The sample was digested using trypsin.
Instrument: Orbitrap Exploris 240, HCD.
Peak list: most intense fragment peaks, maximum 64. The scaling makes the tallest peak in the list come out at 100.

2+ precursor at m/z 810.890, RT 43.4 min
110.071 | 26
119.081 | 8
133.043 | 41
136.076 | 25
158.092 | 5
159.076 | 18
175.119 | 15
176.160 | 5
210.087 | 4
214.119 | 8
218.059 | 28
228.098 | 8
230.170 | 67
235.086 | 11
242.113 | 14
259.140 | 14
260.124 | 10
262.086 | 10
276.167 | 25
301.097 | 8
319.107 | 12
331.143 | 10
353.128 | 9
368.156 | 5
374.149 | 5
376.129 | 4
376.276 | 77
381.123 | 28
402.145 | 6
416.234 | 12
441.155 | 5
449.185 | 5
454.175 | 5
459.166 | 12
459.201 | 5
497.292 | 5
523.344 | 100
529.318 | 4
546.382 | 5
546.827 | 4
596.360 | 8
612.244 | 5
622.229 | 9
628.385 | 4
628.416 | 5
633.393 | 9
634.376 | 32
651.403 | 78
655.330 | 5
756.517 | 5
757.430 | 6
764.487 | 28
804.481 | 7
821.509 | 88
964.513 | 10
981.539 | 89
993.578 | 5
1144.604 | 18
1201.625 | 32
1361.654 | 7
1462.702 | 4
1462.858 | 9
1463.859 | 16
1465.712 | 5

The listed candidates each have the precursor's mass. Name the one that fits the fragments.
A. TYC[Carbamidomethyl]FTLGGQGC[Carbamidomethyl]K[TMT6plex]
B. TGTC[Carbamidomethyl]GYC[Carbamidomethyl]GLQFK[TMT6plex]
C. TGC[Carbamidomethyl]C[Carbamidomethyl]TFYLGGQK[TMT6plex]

Chosen: B (TGTC[Carbamidomethyl]GYC[Carbamidomethyl]GLQFK[TMT6plex]). Matched b and y ions per candidate: 1 for A, 12 for B and 4 for C.

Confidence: 99%
Fragment matches: {"523.344": "y(2)", "981.539": "y(6)", "821.509": "y(5)", "651.403": "y(3)", "376.276": "y(1)", "230.170": "intact tag", "133.043": "C(cam) immonium", "1201.625": "y(8)", "634.376": "y(3)-NH3", "764.487": "y(4)", "381.123": "internal C[Carbamidomethyl]GY", "218.059": "internal C[Carbamidomethyl]G", "136.076": "Y immonium", "159.076": "b(2)", "1144.604": "y(7)", "242.113": "b(3)-H2O", "459.166": "b(5)-H2O", "319.107": "internal GTC[Carbamidomethyl]", "260.124": "b(3)", "262.086": "internal TC[Carbamidomethyl]", "331.143": "internal C[Carbamidomethyl]GL", "964.513": "y(6)-NH3", "633.393": "y(3)-H2O", "622.229": "b(6)-H2O", "301.097": "internal GTC[Carbamidomethyl]-H2O", "804.481": "y(5)-NH3", "1361.654": "y(9)", "402.145": "b(4)-H2O", "459.201": "internal C[Carbamidomethyl]GLQ", "1462.702": "y(10)", "376.129": "internal GTC[Carbamidomethyl]G"}